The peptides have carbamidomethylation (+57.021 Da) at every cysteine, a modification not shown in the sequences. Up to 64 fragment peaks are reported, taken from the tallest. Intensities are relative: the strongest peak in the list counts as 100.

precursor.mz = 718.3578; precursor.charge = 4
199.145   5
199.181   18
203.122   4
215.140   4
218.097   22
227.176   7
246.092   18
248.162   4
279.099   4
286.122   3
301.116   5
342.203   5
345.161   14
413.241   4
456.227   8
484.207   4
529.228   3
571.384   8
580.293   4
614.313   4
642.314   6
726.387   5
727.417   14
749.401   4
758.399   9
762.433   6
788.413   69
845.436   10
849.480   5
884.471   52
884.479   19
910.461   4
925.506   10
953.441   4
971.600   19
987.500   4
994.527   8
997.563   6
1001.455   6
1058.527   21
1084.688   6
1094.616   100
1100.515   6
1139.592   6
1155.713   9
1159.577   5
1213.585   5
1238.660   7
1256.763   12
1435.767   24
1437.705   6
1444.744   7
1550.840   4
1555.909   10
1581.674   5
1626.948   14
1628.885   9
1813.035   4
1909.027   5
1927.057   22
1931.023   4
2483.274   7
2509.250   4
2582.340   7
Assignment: NMVVDTHTANDFIM[+15.9949]K[+43.0058]PLPNHLFTR (prob. 35%)
Measured neutral mass: 2869.402 Da
Assigned peaks:
y(7)	884.471
y(8)	997.563
y(9)	1094.616
b(2)	246.092
b(3)	345.161
y(16)-CH4SO	1909.027
y(21)-NH3	2509.250
a(2)	218.097
int(AND)	301.116

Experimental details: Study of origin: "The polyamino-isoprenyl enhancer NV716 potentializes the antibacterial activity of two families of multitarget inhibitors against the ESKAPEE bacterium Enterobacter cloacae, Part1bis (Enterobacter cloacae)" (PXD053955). In terms of species, the sample is from Enterobacter cloacae. Sample conditions: strain: ATCC 23355; material: cell lysate; extract: streptavidin enrichment of click-labelled proteins. Protein digestion was performed with trypsin. Acquired on Q Exactive Plus. Fragment m/z values are singly charged equivalents where a charge could be assigned, and as recorded otherwise.